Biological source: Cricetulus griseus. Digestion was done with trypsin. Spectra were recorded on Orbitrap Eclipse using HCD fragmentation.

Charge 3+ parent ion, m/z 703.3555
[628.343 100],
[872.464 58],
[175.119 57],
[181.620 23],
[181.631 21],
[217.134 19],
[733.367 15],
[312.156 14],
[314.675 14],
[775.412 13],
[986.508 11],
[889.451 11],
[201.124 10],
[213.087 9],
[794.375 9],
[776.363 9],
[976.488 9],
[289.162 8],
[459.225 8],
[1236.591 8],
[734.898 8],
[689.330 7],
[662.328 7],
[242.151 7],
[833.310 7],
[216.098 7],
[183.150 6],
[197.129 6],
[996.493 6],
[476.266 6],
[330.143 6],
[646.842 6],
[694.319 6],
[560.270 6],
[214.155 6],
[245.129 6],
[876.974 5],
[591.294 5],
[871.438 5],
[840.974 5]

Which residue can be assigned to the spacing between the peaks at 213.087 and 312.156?
The gap equals 99.069 and corresponds to valine (V), which has a residue mass of 99.068.

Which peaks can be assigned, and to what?
175.119 -> y1; 289.162 -> y2; 628.343 -> y5; 314.675 -> y5^2; 775.412 -> y6; 872.464 -> y7; 986.508 -> y8; 213.087 -> b2; 312.156 -> b3; 459.225 -> b4; 560.270 -> b5; 794.375 -> b7; 1236.591 -> b11; 689.330 -> b6-18; 776.363 -> b7-18; 889.451 -> b8-18; 976.488 -> b9-18; 197.129 -> internal PV; 201.124 -> internal SI; 216.098 -> internal SQ; 217.134 -> internal PF-28; 245.129 -> internal PF; 330.143 -> internal SQN

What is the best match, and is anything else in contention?
DPVFTFSISQNPFPIENR - 99%

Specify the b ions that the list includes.
b2, b3, b4, b5, b7 and b11.